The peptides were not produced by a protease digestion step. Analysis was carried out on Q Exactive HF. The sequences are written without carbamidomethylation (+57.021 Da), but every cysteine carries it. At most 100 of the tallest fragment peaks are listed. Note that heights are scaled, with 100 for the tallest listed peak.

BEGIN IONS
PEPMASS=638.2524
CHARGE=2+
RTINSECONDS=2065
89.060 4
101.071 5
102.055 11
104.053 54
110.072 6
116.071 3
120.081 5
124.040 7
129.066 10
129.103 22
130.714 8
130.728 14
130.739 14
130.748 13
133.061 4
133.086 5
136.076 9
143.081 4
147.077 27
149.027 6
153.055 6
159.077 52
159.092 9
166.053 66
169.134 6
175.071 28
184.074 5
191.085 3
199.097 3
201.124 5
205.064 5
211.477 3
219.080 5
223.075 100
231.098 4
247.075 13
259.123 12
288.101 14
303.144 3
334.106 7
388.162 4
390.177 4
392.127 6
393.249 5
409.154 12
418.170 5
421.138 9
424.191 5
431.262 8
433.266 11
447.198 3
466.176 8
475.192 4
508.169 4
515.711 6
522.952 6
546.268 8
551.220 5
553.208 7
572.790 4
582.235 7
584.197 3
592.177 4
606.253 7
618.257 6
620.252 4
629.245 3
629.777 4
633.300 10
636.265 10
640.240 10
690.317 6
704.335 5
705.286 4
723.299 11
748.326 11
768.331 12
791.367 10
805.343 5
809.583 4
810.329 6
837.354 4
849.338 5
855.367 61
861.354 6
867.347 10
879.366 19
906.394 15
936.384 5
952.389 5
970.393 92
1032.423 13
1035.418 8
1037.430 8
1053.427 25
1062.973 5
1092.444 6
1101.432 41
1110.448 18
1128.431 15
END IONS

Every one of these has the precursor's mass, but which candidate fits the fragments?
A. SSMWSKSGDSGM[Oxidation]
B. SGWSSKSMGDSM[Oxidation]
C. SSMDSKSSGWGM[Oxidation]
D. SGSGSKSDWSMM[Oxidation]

Choice C, SSMDSKSSGWGM[Oxidation].

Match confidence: 0.99
Annotated peaks:
102.06,y1-CH4SO
104.05,Imm-M
147.08,a2
159.08,y2-CH4SO
159.09,Imm-W
166.05,y1
175.07,b2
191.09,SM-CO internal
205.06,y2-H2O
219.08,SM internal
223.08,y2
247.08,MD internal
288.10,b3-H2O
334.11,SMD internal
388.16,SGWG internal
409.15,y3
418.17,SSGW internal
421.14,b4
466.18,y4
508.17,b5
551.22,y10++
553.21,y5
606.25,p-CH4SO++
618.26,b6-H2O
629.25,p-H2O++
636.27,b6
640.24,y6
704.34,y7-CH4SO
705.29,b7-H2O
723.30,b7
768.33,y7
791.37,y8-CH4SO
810.33,b8
837.35,y8-H2O
849.34,b9-H2O
855.37,y8
867.35,b9
906.39,y9-CH4SO
952.39,y9-H2O
970.39,y9
1035.42,b10-H2O
1037.43,y10-CH4SO
1053.43,b10
1092.44,b11-H2O
1101.43,y10
1110.45,b11